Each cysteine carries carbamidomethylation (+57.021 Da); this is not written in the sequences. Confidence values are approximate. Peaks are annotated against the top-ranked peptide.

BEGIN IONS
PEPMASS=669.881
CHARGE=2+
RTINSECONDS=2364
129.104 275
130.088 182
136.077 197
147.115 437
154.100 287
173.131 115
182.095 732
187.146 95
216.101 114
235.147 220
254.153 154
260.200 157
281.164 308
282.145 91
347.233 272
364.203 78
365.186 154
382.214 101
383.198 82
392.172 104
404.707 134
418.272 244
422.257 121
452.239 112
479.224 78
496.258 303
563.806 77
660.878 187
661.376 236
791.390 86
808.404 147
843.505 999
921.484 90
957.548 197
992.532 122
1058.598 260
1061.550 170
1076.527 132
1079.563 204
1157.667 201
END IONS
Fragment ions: -
Best candidate: unknown

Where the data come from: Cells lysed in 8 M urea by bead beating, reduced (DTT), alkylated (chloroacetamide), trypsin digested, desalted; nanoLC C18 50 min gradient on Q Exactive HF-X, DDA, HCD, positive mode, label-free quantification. The sample: material: bacterial cells; medium: meat simulation medium; time: exponential growth phase. Peptides were produced with trypsin as the protease. Recorded with HCD fragmentation (instrument: Q Exactive HF-X).